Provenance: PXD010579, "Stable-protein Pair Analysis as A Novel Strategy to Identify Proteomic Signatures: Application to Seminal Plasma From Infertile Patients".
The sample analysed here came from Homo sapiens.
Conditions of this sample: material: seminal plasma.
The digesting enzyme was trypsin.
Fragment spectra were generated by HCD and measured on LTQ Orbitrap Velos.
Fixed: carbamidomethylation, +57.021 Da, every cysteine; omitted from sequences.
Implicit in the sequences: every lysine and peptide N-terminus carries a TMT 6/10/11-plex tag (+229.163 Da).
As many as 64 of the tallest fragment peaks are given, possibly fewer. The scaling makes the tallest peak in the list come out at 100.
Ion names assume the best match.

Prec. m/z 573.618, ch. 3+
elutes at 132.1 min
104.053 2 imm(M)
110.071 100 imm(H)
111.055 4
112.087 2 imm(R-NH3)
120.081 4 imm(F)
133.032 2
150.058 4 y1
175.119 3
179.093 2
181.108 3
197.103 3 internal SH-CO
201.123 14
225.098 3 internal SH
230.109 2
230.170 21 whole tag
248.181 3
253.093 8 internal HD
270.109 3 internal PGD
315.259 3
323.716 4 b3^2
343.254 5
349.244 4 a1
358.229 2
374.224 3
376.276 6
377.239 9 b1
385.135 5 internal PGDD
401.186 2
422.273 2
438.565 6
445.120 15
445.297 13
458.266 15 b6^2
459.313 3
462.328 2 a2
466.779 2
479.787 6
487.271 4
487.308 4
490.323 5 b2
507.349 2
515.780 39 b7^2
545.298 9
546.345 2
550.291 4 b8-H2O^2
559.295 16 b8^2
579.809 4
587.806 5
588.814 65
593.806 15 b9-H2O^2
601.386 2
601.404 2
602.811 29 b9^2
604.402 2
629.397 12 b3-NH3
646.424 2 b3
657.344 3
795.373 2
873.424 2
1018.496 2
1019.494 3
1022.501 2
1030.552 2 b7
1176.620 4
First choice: FLRPGDDSSHDLM, 99%
Chemical formula: C71[13C]4H116N19[15N]O24S
Theoretical neutral mass: 1717.8297 Da
Explained intensity: 59%
Bond coverage: 8 of 12
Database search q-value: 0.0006
Termini: one end was not made by the enzyme
Residues the ladder does not order: P4-D6, H10-L12